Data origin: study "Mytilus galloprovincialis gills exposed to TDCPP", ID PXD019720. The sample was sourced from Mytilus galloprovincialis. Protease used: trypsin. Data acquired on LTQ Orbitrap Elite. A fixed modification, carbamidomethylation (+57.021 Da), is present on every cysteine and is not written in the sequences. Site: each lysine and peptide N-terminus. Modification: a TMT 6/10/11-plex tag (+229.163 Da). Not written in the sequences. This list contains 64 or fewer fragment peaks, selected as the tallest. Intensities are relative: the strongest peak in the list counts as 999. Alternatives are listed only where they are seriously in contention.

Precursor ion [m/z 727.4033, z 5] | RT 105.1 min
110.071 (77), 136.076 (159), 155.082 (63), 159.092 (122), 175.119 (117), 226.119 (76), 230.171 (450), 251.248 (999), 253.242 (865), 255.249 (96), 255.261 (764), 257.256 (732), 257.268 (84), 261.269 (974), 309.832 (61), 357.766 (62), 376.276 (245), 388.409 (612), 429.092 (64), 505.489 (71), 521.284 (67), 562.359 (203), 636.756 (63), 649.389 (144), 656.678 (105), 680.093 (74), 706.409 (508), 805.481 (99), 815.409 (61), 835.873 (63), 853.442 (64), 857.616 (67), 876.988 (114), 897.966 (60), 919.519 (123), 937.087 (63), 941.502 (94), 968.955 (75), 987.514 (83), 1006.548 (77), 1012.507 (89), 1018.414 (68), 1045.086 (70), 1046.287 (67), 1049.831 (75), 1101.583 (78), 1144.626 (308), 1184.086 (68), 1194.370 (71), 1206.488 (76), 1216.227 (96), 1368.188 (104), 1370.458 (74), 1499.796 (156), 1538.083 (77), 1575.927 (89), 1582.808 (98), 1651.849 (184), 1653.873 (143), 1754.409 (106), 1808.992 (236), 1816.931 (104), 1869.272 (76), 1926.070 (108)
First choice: KEEDKDTQYGPGPSLRPQNVGSWK - 90%
Formula: C150[13C]16H262N38[15N]4O48; Monoisotopic mass: 3631.9770 Da; Precursor error: +0.9 ppm; Share of listed intensity explained: 24%; Backbone bonds with an ion: 9 of 23; Species: Mytilus galloprovincialis; Observed mass: 3631.980 Da; Residues whose order the peaks leave open: K1-Y9, P11-R16, P17-Q18
Assigned peaks:
| m/z | ion |
|---|---|
| 376.276 | y_1 |
| 562.359 | y_2 |
| 649.389 | y_3 |
| 706.409 | y_4 |
| 805.481 | y_5 |
| 919.519 | y_6 |
| 1144.626 | y_8 |
| 1808.992 | y_15 |
| 941.502 | b_10++ |
| 1101.583 | b_14-H2O++ |
| 136.076 | immonium Y |
| 159.092 | immonium W |
| 230.171 | whole tag |